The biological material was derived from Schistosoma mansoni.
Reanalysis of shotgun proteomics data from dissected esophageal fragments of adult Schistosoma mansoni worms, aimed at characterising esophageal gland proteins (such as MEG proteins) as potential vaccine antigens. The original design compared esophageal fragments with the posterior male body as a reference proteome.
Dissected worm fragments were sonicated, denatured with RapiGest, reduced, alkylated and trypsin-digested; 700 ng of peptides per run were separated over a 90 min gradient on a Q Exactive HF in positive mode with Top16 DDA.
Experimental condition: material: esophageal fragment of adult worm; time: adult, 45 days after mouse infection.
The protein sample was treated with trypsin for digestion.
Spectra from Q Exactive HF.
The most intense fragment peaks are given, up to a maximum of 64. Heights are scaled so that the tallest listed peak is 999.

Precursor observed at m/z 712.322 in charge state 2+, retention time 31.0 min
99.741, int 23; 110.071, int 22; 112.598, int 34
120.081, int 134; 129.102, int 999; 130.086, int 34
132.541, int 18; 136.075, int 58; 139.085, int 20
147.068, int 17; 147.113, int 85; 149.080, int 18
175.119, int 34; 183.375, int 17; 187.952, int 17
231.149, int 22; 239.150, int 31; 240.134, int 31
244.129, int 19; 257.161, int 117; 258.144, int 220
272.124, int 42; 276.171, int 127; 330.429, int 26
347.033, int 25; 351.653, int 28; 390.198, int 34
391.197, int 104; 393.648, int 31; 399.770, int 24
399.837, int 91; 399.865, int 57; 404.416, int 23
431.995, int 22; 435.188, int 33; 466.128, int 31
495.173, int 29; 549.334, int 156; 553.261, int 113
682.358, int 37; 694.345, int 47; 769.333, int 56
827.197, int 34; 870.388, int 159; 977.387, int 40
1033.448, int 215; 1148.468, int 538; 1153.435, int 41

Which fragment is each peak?
| m/z | ion |
|---|---|
| 147.113 | y1 +K |
| 390.198 | y3 +DQ |
| 553.261 | y4 +Y |
| 769.333 | y6 +SE |
| 870.388 | y7 +T |
| 1033.448 | y8 +Y |
| 1148.468 | y9 +D |
| 276.171 | b2 +FK |
| 391.197 | b3 +D |
| 129.102 | y1-H2O |
| 130.086 | y1-NH3 |
| 257.161 | y2-H2O |
| 258.144 | y2-NH3 |
| 244.129 | int(KD) |
| 495.173 | int(SEYD) |
| 120.081 | immonium F |
| 136.075 | immonium Y |

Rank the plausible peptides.
FKDYTSEYDQK
Certainty: 0.99

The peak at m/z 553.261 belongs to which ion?
The peak at m/z 553.261 is assigned to y4, which represents the last 4 residues (YDQK), charge 1+.